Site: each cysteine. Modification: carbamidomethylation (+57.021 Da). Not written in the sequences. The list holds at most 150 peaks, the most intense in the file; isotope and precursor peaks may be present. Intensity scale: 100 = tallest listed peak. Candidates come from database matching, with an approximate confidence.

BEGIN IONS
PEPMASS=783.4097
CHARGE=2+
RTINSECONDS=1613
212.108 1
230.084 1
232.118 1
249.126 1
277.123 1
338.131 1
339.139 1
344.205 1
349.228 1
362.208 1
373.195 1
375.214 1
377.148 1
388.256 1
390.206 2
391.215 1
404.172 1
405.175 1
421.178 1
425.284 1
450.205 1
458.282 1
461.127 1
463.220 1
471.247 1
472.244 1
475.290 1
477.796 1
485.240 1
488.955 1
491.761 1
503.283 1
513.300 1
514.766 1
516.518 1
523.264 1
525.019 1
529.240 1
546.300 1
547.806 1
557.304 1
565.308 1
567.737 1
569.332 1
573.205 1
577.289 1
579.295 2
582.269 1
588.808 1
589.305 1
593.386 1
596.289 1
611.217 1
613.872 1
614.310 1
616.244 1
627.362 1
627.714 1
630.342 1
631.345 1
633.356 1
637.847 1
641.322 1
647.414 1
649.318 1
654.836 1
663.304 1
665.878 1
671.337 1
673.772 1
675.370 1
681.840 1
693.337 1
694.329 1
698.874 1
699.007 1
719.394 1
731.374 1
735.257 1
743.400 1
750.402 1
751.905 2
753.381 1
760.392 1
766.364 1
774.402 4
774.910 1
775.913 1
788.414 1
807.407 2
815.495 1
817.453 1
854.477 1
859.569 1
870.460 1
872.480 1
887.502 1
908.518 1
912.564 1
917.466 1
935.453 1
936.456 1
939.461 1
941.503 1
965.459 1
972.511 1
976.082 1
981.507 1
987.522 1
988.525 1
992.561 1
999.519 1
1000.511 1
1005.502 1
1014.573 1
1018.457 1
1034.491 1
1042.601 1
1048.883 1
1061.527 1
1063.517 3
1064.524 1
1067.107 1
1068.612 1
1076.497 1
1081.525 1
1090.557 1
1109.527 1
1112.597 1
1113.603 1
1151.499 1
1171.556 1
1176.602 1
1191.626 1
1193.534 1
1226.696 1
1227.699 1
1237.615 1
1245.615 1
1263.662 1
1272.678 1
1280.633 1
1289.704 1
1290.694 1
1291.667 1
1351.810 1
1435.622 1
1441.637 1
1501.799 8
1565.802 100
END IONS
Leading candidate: EFLIQQLDEM(ox)RK
Match confidence: 90%
Modified residues: oxidation on M10; Monoisotopic mass: 1564.7919 Da; Bond coverage: 7 of 11; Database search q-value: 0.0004; Neutral mass: 1564.805 Da
Ions assigned:
- a2, 249.126
- b2, 277.123
- a3, 362.208
- b3, 390.206
- b4, 503.283
- y8-H2O++, 523.264
- y4, 579.295
- y9++, 588.808
- b5-NH3, 614.310
- y5, 694.329
- parent-H2O++, 774.402
- parent-H2O++ iso1, 774.910
- y6, 807.407
- b7-H2O, 854.477
- b7, 872.480
- y7-H2O, 917.466
- y7, 935.453
- y7 iso1, 936.456
- b8, 987.522
- b8 iso1, 988.525
- y8, 1063.517
- y8 iso1, 1064.524
- y9, 1176.602
- y10-NH3, 1272.678
- y10, 1289.704
- parent, 1565.802

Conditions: organism=Phytophthora nicotianae. Sample conditions: material: zoospore flagella membrane fraction; time: zoospore stage; medium: V8 liquid medium, then 2% water agar for 7 days, zoospores released in water; extract: membrane-enriched (Mem-PER), SDS-PAGE gel band in-gel tryptic digest. Protease for the digest: trypsin. Instrument | timsTOF Pro.